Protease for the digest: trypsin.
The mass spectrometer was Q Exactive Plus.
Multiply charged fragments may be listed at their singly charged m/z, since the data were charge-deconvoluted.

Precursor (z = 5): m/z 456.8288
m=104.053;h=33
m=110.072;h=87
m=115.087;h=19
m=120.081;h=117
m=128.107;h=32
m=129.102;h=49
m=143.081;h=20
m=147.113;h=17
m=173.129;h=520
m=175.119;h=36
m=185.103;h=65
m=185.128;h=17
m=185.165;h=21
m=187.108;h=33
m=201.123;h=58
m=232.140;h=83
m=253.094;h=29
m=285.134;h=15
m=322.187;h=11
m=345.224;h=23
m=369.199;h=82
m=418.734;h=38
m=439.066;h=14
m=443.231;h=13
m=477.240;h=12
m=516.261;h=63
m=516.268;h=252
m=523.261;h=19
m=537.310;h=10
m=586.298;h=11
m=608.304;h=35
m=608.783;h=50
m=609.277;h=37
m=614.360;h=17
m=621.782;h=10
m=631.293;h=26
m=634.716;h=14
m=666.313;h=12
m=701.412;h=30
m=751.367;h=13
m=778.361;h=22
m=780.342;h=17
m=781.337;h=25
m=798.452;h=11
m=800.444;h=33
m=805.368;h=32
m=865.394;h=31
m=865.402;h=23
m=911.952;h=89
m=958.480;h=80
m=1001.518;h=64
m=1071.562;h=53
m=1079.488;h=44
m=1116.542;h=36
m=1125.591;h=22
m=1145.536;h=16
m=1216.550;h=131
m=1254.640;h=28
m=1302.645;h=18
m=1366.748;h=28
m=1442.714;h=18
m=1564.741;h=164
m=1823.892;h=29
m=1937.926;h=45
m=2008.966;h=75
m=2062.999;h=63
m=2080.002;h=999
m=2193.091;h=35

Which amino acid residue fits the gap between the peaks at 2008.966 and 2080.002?
The distance between the peaks is 71.036, which fits the residue mass of alanine (A), 71.037.

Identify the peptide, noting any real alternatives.
SIAADHKDLIHDVSFDFHGR, 0.99

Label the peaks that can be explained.
175.119 = y1 | 232.140 = y2 | 369.199 = y3 | 185.103 = y3 2+ | 516.268 = y4 | 631.293 = y5 | 778.361 = y6 | 865.394 = y7 | 1079.488 = y9 | 1216.550 = y10 | 608.783 = y10 2+ | 1442.714 = y12 | 911.952 = y15 2+ | 608.304 = y15 3+ | 1937.926 = y16 | 2008.966 = y17 | 2080.002 = y18 | 2193.091 = y19 | 201.123 = b2 | 173.129 = a2 | 115.087 = int AA-CO | 143.081 = int AA | 185.128 = int IA | 187.108 = int VS | 253.094 = int DH | 285.134 = int FH | 110.072 = immonium H | 120.081 = immonium F

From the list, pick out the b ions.
b2.